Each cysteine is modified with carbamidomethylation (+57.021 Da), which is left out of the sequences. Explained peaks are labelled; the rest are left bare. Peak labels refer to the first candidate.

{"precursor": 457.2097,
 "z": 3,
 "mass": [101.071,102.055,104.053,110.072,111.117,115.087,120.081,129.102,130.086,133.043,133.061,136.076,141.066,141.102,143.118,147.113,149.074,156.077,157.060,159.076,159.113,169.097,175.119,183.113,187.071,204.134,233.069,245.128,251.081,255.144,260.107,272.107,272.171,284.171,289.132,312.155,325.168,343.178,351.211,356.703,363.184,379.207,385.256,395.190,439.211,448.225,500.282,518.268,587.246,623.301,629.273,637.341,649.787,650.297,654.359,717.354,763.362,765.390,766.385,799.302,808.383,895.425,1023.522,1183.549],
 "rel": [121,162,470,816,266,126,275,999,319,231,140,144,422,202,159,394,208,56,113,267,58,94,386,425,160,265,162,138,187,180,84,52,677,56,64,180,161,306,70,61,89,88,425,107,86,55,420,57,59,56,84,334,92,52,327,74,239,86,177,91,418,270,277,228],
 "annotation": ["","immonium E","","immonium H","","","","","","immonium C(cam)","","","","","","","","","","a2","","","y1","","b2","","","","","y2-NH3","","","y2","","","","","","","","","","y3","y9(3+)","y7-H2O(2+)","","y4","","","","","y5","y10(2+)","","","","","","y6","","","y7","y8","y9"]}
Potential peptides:
1. ADCKEEHDIPR, 99%
Monoisotopic mass: 1368.6092 Da
Error: -1.4 ppm
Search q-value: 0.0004
Protein's organism: Mus musculus
Observed mass: 1368.607 Da

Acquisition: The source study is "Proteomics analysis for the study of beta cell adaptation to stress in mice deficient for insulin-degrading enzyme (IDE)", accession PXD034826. The sample derives from Mus musculus. The sample: strain: NOD; material: pancreatic islets. The enzyme used for digestion was trypsin. The instrument in this experiment was timsTOF. The software merged each recognised isotope cluster into one peak at charge 1.